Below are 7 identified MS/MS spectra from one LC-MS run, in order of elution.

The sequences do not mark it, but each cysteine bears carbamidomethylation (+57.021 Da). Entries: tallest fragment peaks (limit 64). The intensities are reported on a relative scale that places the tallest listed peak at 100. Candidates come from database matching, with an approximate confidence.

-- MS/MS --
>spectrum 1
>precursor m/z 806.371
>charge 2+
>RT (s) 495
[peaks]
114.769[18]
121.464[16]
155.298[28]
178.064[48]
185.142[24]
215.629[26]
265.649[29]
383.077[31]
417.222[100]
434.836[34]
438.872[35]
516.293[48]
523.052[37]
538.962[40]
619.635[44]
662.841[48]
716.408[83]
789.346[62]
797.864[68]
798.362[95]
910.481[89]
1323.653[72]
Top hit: CQGGNNAGHTVVANGR
Estimated probability: 90%
Monoisotopic mass: 1610.7332 Da; Intensity explained: 52%; Bonds covered: 5 of 15; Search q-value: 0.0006
Peaks accounted for: 417.222 (y4+); 798.362 (precursor-NH3++ iso1); 910.481 (y9+); 716.408 (y7+); 1323.653 (y14+); 797.864 (precursor-NH3++); 516.293 (y5+)

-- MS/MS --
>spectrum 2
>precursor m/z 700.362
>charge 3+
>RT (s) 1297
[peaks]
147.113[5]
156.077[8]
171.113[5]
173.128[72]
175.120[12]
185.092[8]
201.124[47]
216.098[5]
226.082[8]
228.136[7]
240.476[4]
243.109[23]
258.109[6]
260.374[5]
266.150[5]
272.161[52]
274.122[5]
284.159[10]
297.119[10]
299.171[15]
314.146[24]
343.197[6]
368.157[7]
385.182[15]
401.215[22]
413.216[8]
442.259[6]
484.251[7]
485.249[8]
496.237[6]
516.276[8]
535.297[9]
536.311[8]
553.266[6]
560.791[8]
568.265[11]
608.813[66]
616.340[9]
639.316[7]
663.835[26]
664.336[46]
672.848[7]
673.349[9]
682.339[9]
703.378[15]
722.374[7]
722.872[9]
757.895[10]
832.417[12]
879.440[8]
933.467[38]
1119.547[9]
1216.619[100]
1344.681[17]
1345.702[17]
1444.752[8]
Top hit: SLAANQAVQPSVTESSKPER
Estimated probability: 99%
Monoisotopic mass: 2098.0655 Da; Intensity explained: 79%; Bonds covered: 13 of 19; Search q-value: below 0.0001
Peaks accounted for: 1216.619 (y11+); 173.128 (a2+); 608.813 (y11++); 272.161 (b3+); 201.124 (b2+); 664.336 (y12-NH3++); 933.467 (y8+); 663.835 (y12-H2O++); 314.146 (internal ANQ); 243.109 (internal NQ); 401.215 (y3+); 1344.681 (y12+); 385.182 (internal AANQ); 299.171 (internal QAV); 703.378 (y6+); 832.417 (y7+); 175.120 (y1+); 757.895 (y14++); 284.159 (internal PSV); 673.349 (y12++ iso1); 616.340 (y5+); 722.872 (y13++ iso1); 413.216 (internal NQAV); 185.092 (internal PS); 722.374 (y13++); 672.848 (y12++); 228.136 (internal VQ); 639.316 (b7-NH3+); 343.197 (b4+); 266.150 (internal PSV-H2O); 171.113 (internal AV)

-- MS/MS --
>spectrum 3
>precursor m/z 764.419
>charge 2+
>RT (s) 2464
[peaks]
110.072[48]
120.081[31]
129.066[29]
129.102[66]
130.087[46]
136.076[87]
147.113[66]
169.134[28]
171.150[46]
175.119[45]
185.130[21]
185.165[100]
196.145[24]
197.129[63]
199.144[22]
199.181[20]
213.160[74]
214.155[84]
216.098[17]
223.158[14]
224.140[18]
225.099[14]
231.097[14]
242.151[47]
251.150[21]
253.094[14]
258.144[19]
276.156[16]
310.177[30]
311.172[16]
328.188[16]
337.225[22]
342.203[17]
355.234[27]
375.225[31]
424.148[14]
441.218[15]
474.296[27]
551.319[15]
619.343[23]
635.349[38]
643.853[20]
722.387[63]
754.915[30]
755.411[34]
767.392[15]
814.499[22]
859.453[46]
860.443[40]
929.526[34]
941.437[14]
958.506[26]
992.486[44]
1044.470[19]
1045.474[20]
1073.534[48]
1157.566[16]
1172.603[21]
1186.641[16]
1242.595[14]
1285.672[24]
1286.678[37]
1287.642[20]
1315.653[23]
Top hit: LVEEQDGGILVVEK
Estimated probability: 99%
Monoisotopic mass: 1526.8192 Da; Intensity explained: 31%; Bonds covered: 8 of 13; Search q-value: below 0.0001
Peaks accounted for: 185.165 (a2+); 213.160 (b2+); 129.102 (y1-H2O+); 147.113 (y1+); 130.087 (y1-NH3+); 929.526 (y9+); 755.411 (precursor-H2O++); 375.225 (y3+); 310.177 (internal VVE-H2O); 474.296 (y4+); 1315.653 (y12+); 814.499 (y8+); 258.144 (y2-H2O+); 342.203 (b3+); 1186.641 (y11+); 276.156 (y2+); 328.188 (internal VVE)

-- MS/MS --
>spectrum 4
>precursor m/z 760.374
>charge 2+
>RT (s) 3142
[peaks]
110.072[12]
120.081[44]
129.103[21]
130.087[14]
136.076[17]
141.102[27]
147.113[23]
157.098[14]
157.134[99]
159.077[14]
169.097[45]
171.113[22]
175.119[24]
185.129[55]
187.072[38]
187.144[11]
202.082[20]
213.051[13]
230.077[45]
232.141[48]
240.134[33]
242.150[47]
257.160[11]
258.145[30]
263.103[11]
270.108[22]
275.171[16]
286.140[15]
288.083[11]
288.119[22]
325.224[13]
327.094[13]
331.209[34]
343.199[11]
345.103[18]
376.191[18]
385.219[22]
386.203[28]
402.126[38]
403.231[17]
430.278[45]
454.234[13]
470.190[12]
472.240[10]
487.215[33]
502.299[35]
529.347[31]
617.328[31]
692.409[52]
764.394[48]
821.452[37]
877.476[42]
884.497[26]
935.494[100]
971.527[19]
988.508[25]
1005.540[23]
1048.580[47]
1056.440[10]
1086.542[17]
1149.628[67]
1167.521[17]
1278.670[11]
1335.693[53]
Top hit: NDDGLQLFDVQQK
Estimated probability: 99%
Monoisotopic mass: 1518.7314 Da; Intensity explained: 33%; Bonds covered: 11 of 12; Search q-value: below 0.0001
Peaks accounted for: 764.394 (y6+); 230.077 (b2+); 120.081 (Imm-F); 877.476 (y7+); 402.126 (b4+); 502.299 (y4+); 617.328 (y5+); 258.145 (y2-NH3+); 386.203 (y3-NH3+); 988.508 (y8-NH3+); 147.113 (y1+); 1005.540 (y8+); 385.219 (y3-H2O+); 129.103 (y1-H2O+); 202.082 (a2+); 345.103 (b3+); 403.231 (y3+); 275.171 (y2+); 286.140 (internal DGL); 130.087 (y1-NH3+); 213.051 (b2-NH3+); 327.094 (b3-H2O+); 257.160 (y2-H2O+); 288.083 (internal DDG)
Probable second peptide in the scan: ALGETLNEYVVVGR (2+), giving 175.119 (y1+); 185.129 (b2+); 232.141 (y2+); 242.150 (b3+); 331.209 (y3+); 430.278 (y4+); 472.240 (b5+); 529.347 (y5+); 692.409 (y6+); 821.452 (y7+); 935.494 (y8+); 1048.580 (y9+); 1149.628 (y10+); 1278.670 (y11+); 1335.693 (y12+)

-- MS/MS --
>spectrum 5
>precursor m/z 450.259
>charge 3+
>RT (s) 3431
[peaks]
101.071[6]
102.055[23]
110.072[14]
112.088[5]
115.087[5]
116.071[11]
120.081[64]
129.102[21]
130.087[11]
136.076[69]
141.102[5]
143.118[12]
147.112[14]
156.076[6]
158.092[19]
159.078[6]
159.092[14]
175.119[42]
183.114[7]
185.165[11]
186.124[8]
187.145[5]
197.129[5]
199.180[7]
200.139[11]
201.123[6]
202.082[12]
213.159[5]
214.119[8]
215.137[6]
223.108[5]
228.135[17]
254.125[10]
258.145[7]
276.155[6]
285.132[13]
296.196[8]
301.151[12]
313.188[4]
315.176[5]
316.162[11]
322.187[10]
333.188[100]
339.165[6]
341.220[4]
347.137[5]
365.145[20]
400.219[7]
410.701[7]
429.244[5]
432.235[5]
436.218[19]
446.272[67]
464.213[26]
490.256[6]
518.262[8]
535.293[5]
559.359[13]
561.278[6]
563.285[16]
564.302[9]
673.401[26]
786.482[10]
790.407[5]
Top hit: YSNVVINLIGTR
Estimated probability: 99%
Monoisotopic mass: 1347.7510 Da; Intensity explained: 62%; Bonds covered: 8 of 11; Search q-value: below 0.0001
Peaks accounted for: 333.188 (y3+); 136.076 (Imm-Y); 446.272 (y4+); 175.119 (y1+); 673.401 (y6+); 464.213 (b4+); 365.145 (b3+); 436.218 (a4+); 158.092 (y1-NH3+); 228.135 (internal IN); 563.285 (b5+); 559.359 (y5+); 202.082 (internal SN); 301.151 (internal SNV); 316.162 (y3-NH3+); 185.165 (internal VI-CO); 200.139 (internal IN-CO); 786.482 (y7+); 214.119 (internal NV); 186.124 (internal NV-CO); 400.219 (internal SNVV); 159.078 (internal GT); 223.108 (a2+); 429.244 (y4-NH3+); 347.137 (b3-H2O+); 213.159 (internal VI); 790.407 (b7+); 315.176 (y3-H2O+); 112.088 (Imm-R-NH3); 341.220 (internal INL); 313.188 (internal NVV)

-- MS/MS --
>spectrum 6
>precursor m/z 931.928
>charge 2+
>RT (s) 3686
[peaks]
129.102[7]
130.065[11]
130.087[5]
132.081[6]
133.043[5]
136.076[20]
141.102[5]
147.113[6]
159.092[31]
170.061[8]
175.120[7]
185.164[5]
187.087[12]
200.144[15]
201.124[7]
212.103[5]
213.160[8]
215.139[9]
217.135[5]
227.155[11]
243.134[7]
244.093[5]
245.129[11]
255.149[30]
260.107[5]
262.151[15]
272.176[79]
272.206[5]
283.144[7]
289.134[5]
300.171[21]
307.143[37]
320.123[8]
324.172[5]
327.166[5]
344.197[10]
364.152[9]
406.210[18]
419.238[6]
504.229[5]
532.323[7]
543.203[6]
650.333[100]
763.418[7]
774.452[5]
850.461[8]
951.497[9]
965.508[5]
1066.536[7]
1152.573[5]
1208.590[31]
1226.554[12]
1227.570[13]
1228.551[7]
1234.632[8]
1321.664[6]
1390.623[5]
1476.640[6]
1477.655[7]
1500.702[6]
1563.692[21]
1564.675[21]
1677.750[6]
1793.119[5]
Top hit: WISSYCDTSLPFVCK
Estimated probability: 99%
Monoisotopic mass: 1861.8379 Da; Intensity explained: 55%; Bonds covered: 9 of 14; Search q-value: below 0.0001
Peaks accounted for: 650.333 (y5+); 272.176 (a2+); 307.143 (y2+); 159.092 (Imm-W); 300.171 (b2+); 1563.692 (y13+); 136.076 (Imm-Y); 406.210 (y3+); 1226.554 (y10+); 245.129 (internal PF); 344.197 (internal PFV); 951.497 (y8+); 1477.655 (y12+ iso1); 201.124 (internal IS); 129.102 (y1-H2O+); 763.418 (y6+); 1476.640 (y12+); 147.113 (y1+); 130.087 (y1-NH3+); 504.229 (internal PFVC); 289.134 (y2-H2O+); 217.135 (internal PF-CO); 133.043 (Imm-C(cam)); 260.107 (internal VC)

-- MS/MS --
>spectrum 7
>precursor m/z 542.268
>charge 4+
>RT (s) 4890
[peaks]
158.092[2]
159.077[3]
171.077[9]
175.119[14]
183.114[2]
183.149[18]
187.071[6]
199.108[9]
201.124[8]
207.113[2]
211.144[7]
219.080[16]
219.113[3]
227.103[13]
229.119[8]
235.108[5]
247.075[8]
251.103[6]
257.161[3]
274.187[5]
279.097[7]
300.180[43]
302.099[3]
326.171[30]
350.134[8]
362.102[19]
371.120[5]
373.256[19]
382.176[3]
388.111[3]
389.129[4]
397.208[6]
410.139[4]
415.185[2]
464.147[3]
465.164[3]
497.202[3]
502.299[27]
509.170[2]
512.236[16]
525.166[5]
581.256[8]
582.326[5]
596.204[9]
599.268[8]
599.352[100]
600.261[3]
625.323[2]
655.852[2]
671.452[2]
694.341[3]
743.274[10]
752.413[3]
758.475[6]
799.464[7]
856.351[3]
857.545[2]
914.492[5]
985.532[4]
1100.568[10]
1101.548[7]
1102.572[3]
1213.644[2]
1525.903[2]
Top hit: DMDYAFLPIDADSIPEVVR
Estimated probability: 99%
Monoisotopic mass: 2165.0351 Da; Intensity explained: 88%; Bonds covered: 16 of 18; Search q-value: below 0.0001
Peaks accounted for: 599.352 (y5+); 300.180 (y5++); 326.171 (internal PID); 502.299 (y4+); 373.256 (y3+); 362.102 (b3+); 183.149 (internal LP-CO); 512.236 (internal PIDAD); 219.080 (a2+); 175.119 (y1+); 227.103 (internal PE); 1100.568 (y10+); 743.274 (b6+); 596.204 (b5+); 199.108 (internal PE-CO); 247.075 (b2+); 350.134 (internal DYA); 599.268 (internal PIDADS); 229.119 (internal ID); 201.124 (internal SI); 211.144 (internal LP); 799.464 (y7+); 279.097 (internal DY); 397.208 (internal PIDA); 187.071 (internal DA); 251.103 (internal DY-CO); 235.108 (internal YA); 582.326 (y5-NH3+); 914.492 (y8+); 274.187 (y2+); 525.166 (b4+); 985.532 (y9+); 389.129 (internal DADS); 410.139 (internal MDY); 159.077 (internal DA-CO); 219.113 (internal AF); 257.161 (y2-NH3+); 382.176 (internal YAF); 856.351 (b7+); 302.099 (internal DAD); 497.202 (internal DYAF); 655.852 (y12++); 207.113 (internal YA-CO); 1213.644 (y11+); 158.092 (y1-NH3+); 415.185 (internal IDAD); 183.114 (internal SI-H2O)

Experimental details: The digesting enzyme was trypsin. Fragmentation type: HCD.